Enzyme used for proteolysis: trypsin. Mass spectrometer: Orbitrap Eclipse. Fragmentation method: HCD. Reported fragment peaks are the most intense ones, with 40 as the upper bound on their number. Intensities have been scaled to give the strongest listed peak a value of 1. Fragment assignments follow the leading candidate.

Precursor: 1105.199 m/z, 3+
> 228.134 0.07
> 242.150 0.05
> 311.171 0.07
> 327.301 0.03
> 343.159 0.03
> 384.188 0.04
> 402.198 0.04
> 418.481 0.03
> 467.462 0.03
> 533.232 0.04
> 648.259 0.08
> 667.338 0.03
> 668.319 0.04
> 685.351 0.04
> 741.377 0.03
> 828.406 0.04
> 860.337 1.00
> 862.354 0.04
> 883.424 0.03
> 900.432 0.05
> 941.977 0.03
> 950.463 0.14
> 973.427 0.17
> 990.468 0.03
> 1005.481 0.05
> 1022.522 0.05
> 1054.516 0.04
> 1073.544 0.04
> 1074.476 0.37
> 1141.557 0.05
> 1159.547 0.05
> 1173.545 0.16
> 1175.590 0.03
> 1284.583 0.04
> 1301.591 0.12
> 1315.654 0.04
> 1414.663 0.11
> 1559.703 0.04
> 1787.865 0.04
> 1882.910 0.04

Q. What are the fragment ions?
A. b2 = 228.13, internal IQ = 242.15, internal DLN = 343.16, b4-H2O = 384.19, b4 = 402.20, y4 = 533.23, y5 = 648.26, b7-H2O = 667.34, b7-NH3 = 668.32, b7 = 685.35, y7 = 860.34, b9-NH3 = 883.42, b9 = 900.43, y8 = 973.43, b11-H2O = 1054.52, y9 = 1074.48, b12-H2O = 1141.56, b12 = 1159.55, y10 = 1173.55, y11-NH3 = 1284.58, y11 = 1301.59, b14 = 1315.65, y12 = 1414.66, b16 = 1559.70, b19-NH3 = 1882.91

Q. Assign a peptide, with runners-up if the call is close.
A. INSSPSVNTTASGVEDLNIIQVTIPDDDNER
Confidence: 0.99

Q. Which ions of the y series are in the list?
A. y4, y5, y7, y8, y9, y10, y11 and y12.

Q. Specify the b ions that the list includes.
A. b2, b4, b7, b9, b12, b14 and b16.